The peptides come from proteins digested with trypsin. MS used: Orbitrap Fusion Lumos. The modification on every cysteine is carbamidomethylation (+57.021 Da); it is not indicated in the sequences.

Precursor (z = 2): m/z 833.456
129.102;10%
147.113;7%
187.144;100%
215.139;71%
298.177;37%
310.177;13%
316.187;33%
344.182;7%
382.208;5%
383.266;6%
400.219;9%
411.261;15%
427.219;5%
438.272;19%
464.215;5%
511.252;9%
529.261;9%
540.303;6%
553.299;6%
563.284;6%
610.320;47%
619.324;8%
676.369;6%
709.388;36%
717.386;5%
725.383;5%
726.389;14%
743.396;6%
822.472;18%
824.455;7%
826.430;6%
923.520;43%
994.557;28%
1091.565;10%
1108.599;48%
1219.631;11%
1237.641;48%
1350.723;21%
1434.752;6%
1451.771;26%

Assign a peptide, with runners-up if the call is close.
TLTLENATIVGDKYK
Estimated probability: 99%

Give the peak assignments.
129.102: y1-H2O, 147.113: y1, 187.144: a2, 215.139: b2, 298.177: b3-H2O, 310.177: y2, 316.187: b3, 344.182: TLE internal, 400.219: NATI internal, 411.261: b4-H2O, 438.272: y3, 464.215: GDKY internal, 540.303: b5-H2O, 553.299: y4, 610.320: y5, 619.324: y11(2+), 709.388: y6, 717.386: y13-H2O(2+), 725.383: b7-H2O, 726.389: y13(2+), 743.396: b7, 822.472: y7, 824.455: p-H2O(2+), 826.430: b8-H2O, 923.520: y8, 994.557: y9, 1091.565: y10-NH3, 1108.599: y10, 1219.631: y11-H2O, 1237.641: y11, 1350.723: y12, 1434.752: y13-NH3, 1451.771: y13

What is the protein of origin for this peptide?
Peptidase (CTI16_01860, A0AAJ3RII2), residues 63 to 77; it is shared, with other genes numbering 8.

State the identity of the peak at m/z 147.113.
The identity of the m/z 147.113 peak is y1: the last residue (K), charge 1+.

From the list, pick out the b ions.
b2, b3 and b7.

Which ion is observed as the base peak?
The ion at m/z 187.144 is a2, corresponding to the first 2 residues (TL), charge 1+, minus CO.